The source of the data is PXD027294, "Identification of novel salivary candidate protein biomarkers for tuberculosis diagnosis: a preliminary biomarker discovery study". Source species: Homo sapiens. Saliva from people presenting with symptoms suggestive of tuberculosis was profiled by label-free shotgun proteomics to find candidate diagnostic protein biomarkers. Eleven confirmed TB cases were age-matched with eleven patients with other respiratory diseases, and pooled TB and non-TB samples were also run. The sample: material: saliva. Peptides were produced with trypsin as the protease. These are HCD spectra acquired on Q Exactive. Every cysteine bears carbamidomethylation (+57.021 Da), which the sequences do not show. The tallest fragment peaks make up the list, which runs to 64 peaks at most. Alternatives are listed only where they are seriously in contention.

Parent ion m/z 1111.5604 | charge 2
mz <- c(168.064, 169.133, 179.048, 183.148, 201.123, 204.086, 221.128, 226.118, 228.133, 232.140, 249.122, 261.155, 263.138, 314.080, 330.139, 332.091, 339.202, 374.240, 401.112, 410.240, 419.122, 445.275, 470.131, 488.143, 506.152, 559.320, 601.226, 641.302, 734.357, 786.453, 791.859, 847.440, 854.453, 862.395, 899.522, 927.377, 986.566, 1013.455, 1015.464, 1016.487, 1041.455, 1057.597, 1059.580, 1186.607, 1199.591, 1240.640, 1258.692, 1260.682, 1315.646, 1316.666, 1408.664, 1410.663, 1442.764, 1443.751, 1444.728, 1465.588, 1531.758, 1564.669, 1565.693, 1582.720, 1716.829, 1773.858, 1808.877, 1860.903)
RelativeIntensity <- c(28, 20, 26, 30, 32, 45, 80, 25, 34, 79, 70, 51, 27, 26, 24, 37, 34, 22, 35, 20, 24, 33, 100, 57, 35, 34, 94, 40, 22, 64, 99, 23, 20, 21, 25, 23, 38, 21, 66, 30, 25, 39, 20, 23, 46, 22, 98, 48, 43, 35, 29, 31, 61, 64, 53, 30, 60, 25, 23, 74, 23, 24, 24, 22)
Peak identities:
261.16,y2 +NK
374.24,y3 +I
445.28,y4 +A
559.32,y5 +N
786.45,y7 +NL
899.52,y8 +I
986.57,y9 +S
1057.60,y10 +A
1444.73,y13 +EEE
1531.76,y14 +S
1716.83,y16 +GQ
1773.86,y17 +G
1860.90,y18 +S
249.12,b2 +TF
221.13,a2
330.14,internal SGGQ
Shortlist:
- TFLSGGQSEEEASINLNAINK - 90%
Modified residues: none
Monoisotopic mass: 2221.0863 Da
Share of listed intensity explained: 26%
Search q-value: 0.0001
Species: Homo sapiens
Termini: one end was not made by the enzyme